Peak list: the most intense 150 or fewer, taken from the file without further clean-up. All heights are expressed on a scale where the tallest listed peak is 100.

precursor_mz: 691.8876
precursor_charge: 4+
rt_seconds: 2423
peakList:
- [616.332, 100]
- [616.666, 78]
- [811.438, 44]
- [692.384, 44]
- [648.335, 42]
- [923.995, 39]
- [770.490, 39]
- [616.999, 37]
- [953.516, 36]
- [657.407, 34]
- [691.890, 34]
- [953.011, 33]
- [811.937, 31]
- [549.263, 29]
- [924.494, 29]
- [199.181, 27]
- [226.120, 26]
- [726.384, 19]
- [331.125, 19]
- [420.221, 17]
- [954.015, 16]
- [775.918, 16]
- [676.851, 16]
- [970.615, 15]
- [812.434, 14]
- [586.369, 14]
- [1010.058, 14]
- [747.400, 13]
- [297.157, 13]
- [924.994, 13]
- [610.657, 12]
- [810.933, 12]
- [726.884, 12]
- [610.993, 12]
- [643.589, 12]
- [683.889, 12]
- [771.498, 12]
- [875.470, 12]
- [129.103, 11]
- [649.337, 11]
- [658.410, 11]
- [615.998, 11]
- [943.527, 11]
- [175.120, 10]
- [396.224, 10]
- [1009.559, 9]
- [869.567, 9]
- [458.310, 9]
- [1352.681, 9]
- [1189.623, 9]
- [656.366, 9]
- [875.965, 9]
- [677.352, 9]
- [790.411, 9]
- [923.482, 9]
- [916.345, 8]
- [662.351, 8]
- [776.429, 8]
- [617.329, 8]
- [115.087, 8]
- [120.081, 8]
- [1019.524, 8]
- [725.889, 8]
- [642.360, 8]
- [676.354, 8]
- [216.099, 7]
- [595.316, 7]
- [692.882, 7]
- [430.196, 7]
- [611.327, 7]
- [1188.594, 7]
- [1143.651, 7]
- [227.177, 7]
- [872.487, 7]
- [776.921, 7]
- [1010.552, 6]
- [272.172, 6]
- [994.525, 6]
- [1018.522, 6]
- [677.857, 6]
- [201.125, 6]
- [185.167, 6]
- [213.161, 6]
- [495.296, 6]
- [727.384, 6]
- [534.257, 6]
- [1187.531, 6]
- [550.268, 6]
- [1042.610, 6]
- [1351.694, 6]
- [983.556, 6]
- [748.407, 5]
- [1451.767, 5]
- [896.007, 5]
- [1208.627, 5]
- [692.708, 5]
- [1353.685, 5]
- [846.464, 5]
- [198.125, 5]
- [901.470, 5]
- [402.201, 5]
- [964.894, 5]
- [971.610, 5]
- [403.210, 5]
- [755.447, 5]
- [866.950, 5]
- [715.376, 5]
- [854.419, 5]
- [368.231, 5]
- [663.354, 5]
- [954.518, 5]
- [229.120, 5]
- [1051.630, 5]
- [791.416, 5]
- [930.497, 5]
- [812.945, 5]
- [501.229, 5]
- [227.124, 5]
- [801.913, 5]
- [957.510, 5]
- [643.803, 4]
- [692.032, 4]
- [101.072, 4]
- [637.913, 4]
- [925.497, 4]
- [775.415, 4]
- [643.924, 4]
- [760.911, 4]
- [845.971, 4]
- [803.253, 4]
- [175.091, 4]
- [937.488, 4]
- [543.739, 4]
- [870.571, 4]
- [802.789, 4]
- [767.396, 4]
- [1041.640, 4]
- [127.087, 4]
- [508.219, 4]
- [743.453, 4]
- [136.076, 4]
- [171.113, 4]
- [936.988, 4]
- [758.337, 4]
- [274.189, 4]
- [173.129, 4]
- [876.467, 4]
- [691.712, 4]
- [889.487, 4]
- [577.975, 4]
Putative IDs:
  VLAEKDPGKLPWGELGVDIVVESTGR (confidence 90%)
Modifications: none
Formula: C124H202N32O39
Theoretical neutral mass: 2763.4807 Da
Share of listed intensity explained: 20%
Bond coverage: 12 of 25
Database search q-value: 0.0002
Source protein: Glyceraldehyde-3-phosphate dehydrogenase (SAMN02745219_00963, A0A1M6DLS5)
Precursor neutral mass: 2763.521 Da
Stretches of unproven order: V1-L2, A3-D6, P7-L10, P11-E14, L15-G16, V17-D18, T24-G25
Peak assignments: 175.120 (y1+), 185.167 (a2+), 213.161 (b2+), 420.221 (y4+), 549.263 (y5+), 550.268 (y5+ isotope), 648.335 (y6+), 649.337 (y6+ isotope), 656.366 (b6+), 747.400 (y7+), 748.407 (y7+ isotope), 760.911 (b14++), 811.438 (b23+++), 845.971 (b16++), 953.011 (b18++), 953.516 (b18++ isotope), 954.015 (b18++ 2nd isotope), 954.518 (b18++ 3rd isotope), 957.510 (y9-H2O+), 1009.559 (b19++), 1010.058 (b19++ isotope), 1010.552 (b19++ 2nd isotope), 1051.630 (b10+)
Likely also present: TNDVAGDGTTTATVLAQAIVR (3+, m/z 692.03): 216.099 (b2+), 274.189 (y2+), 331.125 (b3+), 430.196 (b4+), 458.310 (y4+), 501.229 (b5+), 586.369 (y5+), 657.407 (y6+), 770.490 (y7+), 869.567 (y8+), 970.615 (y9+), 1041.640 (y10+)

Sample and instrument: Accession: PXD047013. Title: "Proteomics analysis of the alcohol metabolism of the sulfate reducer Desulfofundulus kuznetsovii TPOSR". The sample comes from Desulfofundulus sp. TPOSR. The sample: strain: TPOSR (DSM 110707); genome: GCF_011393055.1; material: cells; treatment: lactate (20 mM) as electron donor; time: mid-exponential phase. Peptides were generated by digestion with trypsin. Note that the data were acquired on Orbitrap Exploris 480 with HCD fragmentation.